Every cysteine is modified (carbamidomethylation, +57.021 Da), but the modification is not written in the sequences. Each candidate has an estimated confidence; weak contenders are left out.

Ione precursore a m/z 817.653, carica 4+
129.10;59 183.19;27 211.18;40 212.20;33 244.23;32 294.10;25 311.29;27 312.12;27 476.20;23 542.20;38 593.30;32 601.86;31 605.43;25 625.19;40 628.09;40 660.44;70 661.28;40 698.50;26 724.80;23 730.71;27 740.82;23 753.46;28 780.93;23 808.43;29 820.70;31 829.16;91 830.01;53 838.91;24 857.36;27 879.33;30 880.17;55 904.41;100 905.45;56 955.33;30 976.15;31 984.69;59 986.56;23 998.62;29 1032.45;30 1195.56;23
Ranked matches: {"TKNES(ph)PAFEESPLTPNVSNLKPFPSQSNK": 0.85}
PTMs: phosphorylation on S5 | Matched intensity: 49% | Precursor neutral mass: 3266.583 Da | Stretches of unproven order: T1-A7, E9-S11, P12-L13, P15-L20, P22-F23, P24-S25, Q26-K29
What each peak is:
  129.10 y1-H2O
  476.20 y4
  542.20 b5-H3PO4
  601.86 b11-H3PO4^2
  660.44 y6
  808.43 b7
  829.16 y15^2
  857.36 b8-H3PO4
  879.33 y16^2
  904.41 y8
  905.45 y8+i
  955.33 b8
  984.69 y18^2
  986.56 b9-H3PO4
  1032.45 y9
  1195.56 b10-H2O

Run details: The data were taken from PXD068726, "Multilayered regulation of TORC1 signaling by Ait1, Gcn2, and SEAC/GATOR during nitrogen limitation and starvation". The sample derives from Saccharomyces cerevisiae. The protease here was trypsin. The experiment used Orbitrap Fusion Lumos as its mass spectrometer. Fragment m/z values are accurate only to about 0.5.